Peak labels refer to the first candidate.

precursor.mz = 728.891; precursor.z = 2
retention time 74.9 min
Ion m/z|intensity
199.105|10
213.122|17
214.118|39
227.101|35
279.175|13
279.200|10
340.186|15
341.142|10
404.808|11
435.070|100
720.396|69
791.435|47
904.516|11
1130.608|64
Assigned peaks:
mz,ion
720.396,y6
1130.608,y10
791.435,y7
214.118,internal VN
227.101,internal PE
213.122,b2
340.186,internal PEL
904.516,y8
341.142,internal NPE
199.105,internal PE-CO
Ranked matches: {"[Acetyl]-AVNPELAPFTLSR": "probable, 90%"}
Elemental formula: C66H105N17O20
Calculated monoisotopic mass: 1455.7722 Da
Share of listed intensity explained: 70%
Protein: Anaphase-promoting complex subunit CDC27 (CDC27, P38042)
Protein positions: 2-14
Precursor neutral mass: 1455.767 Da

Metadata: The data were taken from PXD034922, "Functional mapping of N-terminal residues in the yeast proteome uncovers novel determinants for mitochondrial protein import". Taxon: Saccharomyces cerevisiae. Recorded for this sample: strain: BY4741; material: cells; genotype: MAK3-protein A tagged; treatment: bait Mak3p (NatC); extract: IgG affinity purification of translating ribosomes (sel-TRAP). The peptides come from proteins digested with trypsin. Fragmentation: HCD; instrument: Q Exactive.